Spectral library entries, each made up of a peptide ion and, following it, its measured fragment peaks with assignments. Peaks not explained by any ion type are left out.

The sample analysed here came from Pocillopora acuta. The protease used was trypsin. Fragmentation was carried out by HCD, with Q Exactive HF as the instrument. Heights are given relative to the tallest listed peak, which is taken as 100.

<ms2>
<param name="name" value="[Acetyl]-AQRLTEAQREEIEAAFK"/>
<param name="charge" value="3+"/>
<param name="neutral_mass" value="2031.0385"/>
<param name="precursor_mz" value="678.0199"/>
<MZ>147.113 215.139 243.134 276.171 294.181 365.220 398.213 436.255 548.798 549.298 565.295 613.315 646.335 672.015 734.383 741.382 761.378 798.902 812.427 817.914 818.419 834.421 861.435 869.939 887.457 936.459 943.475 1337.638</MZ>
<h>31 4 2 5 31 6 3 8 4 4 3 4 7 5 12 11 4 46 6 3 4 54 3 100 4 3 45 3</h>
<assignment>"y1" "internal-LT" "internal-EI" "y2-H2O" "y2" "y3" "b3" "y4" "b9^2" "b9^2+i" "y5" "b10^2" "y11^2" "prec-H2O^3" "b12^2" "b6" "y13^2" "b13^2" "b7" "y14^2" "y14^2+i" "b14^2" "b15-NH3^2" "b15^2" "y15-NH3^2" "y8" "b16^2" "b11-NH3"</assignment>
</ms2>
How sure: near certain

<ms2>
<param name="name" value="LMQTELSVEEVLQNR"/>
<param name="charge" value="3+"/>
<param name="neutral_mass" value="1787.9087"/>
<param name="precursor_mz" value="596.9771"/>
<MZ>175.119 217.136 245.130 417.220 530.306 629.374 758.418 785.394 887.457</MZ>
<h>100 28 28 65 94 53 67 20 68</h>
<assignment>"y1" "a2" "b2" "y3" "y4" "y5" "y6" "b7-H2O" "y7"</assignment>
</ms2>
How sure: near certain

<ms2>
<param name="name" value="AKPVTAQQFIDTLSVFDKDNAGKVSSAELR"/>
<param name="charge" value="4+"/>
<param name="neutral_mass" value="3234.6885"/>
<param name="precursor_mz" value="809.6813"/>
<MZ>288.203 298.176 575.317 625.333 662.348 687.869 745.384 759.898 760.150 760.398 761.417 818.920 824.469 868.455 911.969 946.538 968.512 971.525 1012.852 1017.567 1019.028 1044.534 1067.536 1076.550 1101.557 1131.619 1133.091 1206.632 1246.640</MZ>
<h>45 18 15 23 72 28 27 26 29 30 59 61 19 37 100 28 33 27 34 15 32 18 16 69 15 22 33 38 21</h>
<assignment>"y2" "internal-PVT" "y5" "internal-PVTAQQ" "y6" "y13^2" "y14^2" "y28^4" "y28^4+i" "y28^4+2i" "y7" "y15^2" "b8" "y16^2" "y17^2" "y9" "y18^2" "b9" "y28^3" "y10" "y19^2" "b19-NH3^2" "y20-H2O^2" "y20^2" "b20-NH3^2" "y11" "y21^2" "y22^2" "y12"</assignment>
</ms2>
How sure: near certain